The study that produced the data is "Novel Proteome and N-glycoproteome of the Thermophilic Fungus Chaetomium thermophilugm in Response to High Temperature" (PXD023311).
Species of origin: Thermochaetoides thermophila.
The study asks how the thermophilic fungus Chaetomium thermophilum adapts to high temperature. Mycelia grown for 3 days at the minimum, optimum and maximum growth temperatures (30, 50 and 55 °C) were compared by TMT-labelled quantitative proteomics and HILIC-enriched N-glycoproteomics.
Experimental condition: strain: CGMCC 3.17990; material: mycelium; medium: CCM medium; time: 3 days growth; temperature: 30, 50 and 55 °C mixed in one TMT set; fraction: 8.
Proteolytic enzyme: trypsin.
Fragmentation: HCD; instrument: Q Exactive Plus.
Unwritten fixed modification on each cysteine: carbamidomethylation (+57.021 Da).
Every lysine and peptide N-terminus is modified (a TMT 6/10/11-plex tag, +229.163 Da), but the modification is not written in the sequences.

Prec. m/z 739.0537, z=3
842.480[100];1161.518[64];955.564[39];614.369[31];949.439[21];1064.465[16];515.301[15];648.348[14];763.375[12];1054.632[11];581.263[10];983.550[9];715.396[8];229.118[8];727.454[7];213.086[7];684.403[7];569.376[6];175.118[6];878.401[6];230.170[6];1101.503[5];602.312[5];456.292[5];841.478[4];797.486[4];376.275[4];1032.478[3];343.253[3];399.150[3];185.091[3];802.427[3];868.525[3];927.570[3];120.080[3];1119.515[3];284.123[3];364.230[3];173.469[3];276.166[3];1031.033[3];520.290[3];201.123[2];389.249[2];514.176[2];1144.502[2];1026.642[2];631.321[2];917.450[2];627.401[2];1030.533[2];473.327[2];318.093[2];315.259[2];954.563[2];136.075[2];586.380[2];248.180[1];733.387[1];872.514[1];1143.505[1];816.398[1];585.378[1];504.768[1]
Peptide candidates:
1. IGDVIDLVPDADDQMLTR (confidence 0.99)
Modified residues: only the fixed ones
Precursor error: -0.5 ppm
Backbone bonds with an ion: 16 of 17
Neutral mass: 2214.139 Da
Ions assigned:
842.480  b6
1161.518  y10
955.564  b7
614.369  b4
949.439  y8
1064.465  y9
515.301  b3
648.348  y5
763.375  y6
1054.632  b8
581.263  y10++
229.118  internal ID
727.454  b5
213.086  internal PD
175.118  y1
878.401  y7
230.170  cleaved tag
343.253  b1
399.150  internal PDAD
185.091  internal PD-CO
927.570  a7
284.123  internal PDA
276.166  y2
520.290  y4
201.123  internal ID-CO
389.249  y3
514.176  internal PDADD
1144.502  y10-NH3
1026.642  a8
631.321  y5-NH3
315.259  a1
1143.505  y10-H2O